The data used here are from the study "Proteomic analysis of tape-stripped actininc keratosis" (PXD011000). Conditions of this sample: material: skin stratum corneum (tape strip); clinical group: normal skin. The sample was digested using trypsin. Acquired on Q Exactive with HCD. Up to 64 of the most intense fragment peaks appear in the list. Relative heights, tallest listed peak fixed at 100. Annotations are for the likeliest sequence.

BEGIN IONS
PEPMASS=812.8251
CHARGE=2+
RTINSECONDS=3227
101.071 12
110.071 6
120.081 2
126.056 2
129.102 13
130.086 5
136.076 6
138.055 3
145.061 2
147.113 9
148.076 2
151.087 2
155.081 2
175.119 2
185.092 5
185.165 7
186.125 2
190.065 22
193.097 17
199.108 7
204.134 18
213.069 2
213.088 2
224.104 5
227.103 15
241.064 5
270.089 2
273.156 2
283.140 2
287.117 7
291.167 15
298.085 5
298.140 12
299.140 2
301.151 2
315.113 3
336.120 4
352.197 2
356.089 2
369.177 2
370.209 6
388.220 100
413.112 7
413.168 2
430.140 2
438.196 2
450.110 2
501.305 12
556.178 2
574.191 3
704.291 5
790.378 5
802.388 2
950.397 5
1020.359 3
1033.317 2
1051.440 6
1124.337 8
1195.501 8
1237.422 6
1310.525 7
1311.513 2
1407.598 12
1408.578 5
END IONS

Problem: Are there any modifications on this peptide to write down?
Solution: Modified: yes (carbamidomethylation on the N-terminus, carbamidomethylation on C1, carbamidomethylation on C7 and carbamidomethylation on C8).

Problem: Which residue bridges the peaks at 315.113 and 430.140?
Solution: Peak-to-peak difference 115.027; matches aspartate (D), residue mass 115.027.

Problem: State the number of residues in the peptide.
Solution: Its length is 14 residues.

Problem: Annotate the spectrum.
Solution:
- y1 +K, 147.11
- y2 +G, 204.13
- y3 +S, 291.17
- y4 +P, 388.22
- y5 +L, 501.31
- y7 +C(+57.02)E, 790.38
- y8 +C(+57.02), 950.40
- y9 +T, 1051.44
- y11 +GS, 1195.50
- y12 +D, 1310.53
- y13 +P, 1407.60
- y13++, 704.29
- b2 +(+57.02)-C(+57.02)P, 315.11
- b3 +D, 430.14
- b5 +GS, 574.19
- b9, 1124.34
- b10 +L, 1237.42
- y1-H2O, 129.10
- y1-NH3, 130.09
- y2-H2O, 186.13
- y3-H2O, 273.16
- y4-H2O, 370.21
- b5-H2O, 556.18
- a1, 190.07
- a2, 287.12
- internal GS, 145.06
- internal PS, 185.09
- internal PD, 213.09
- internal C(+57.02)C(+57.02)E, 450.11

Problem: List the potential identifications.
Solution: (+57.02)-C(+57.02)PDGSTC(+57.02)C(+57.02)ELPSGK [0.90]

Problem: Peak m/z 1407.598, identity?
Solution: The peak at m/z 1407.598 is the ion y13, which here means the last 13 residues (PDGSTCCELPSGK), charge 1+.

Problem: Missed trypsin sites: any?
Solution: Missed cleavages: none.

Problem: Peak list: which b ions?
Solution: b2, b3, b5, b9 and b10.

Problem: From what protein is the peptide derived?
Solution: Progranulin (GRN, P28799), residues 215 to 228.